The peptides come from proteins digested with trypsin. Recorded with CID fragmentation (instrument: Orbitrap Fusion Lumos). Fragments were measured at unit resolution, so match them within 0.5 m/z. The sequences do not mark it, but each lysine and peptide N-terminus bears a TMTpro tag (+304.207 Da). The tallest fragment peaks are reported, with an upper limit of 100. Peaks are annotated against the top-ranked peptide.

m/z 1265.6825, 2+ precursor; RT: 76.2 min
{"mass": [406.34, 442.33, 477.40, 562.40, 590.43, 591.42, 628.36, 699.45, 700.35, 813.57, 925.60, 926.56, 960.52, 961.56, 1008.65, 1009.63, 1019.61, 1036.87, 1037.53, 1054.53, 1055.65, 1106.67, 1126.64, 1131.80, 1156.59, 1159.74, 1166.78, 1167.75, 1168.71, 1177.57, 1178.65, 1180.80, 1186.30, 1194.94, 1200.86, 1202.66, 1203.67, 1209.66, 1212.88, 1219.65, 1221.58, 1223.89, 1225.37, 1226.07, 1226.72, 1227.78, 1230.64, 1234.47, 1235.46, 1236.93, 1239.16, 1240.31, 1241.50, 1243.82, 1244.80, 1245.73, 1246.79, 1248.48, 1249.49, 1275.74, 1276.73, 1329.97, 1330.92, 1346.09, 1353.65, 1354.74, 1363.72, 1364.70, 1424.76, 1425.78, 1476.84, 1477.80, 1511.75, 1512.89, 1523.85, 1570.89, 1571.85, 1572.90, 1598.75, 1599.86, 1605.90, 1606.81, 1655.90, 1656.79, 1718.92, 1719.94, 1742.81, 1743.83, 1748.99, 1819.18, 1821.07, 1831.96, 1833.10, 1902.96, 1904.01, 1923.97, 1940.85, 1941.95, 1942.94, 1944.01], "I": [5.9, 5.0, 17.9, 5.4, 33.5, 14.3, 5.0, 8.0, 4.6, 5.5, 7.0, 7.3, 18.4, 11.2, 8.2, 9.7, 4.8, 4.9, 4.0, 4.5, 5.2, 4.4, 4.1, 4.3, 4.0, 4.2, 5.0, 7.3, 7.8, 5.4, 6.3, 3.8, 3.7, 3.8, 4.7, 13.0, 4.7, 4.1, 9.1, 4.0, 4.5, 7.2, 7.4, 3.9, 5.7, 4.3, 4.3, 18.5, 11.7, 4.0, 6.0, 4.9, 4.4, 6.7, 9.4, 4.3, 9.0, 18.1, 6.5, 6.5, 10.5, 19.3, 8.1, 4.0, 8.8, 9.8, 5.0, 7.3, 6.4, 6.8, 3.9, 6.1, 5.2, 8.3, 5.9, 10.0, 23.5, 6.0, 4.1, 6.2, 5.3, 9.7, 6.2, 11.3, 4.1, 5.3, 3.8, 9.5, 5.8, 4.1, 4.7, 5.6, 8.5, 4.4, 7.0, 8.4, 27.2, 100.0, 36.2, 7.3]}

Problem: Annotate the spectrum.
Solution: 406.34 = b1, 442.33 = y4, 477.40 = b2, 562.40 = a3, 590.43 = b3, 591.42 = b3 M+1, 628.36 = y6, 699.45 = y7, 700.35 = y7 M+1, 925.60 = y9, 1019.61 = b8, 1037.53 = y10-NH3, 1054.53 = y10, 1106.67 = b9, 1167.75 = y11, 1177.57 = b10, 1234.47 = b11, 1235.46 = b11 M+1, 1353.65 = y13, 1363.72 = b12, 1424.76 = y14, 1425.78 = y14 M+1, 1476.84 = b13, 1511.75 = y15, 1598.75 = y16, 1605.90 = b14, 1655.90 = y17, 1718.92 = b15, 1719.94 = b15 M+1, 1742.81 = y18, 1831.96 = b16, 1902.96 = b17, 1923.97 = y20-NH3, 1940.85 = y20, 1941.95 = b18-H2O, 1942.94 = b18-H2O M+1

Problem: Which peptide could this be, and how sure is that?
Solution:
- TALPTSGSSAGELELLAGEVPAR - 0.99

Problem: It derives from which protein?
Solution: Epsin-1 (EPN1, Q9Y6I3), residues 412 to 434.

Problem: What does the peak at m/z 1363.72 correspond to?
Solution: Peak m/z 1363.72 -> b12: the first 12 residues (TALPTSGSSAGE), charge 1+.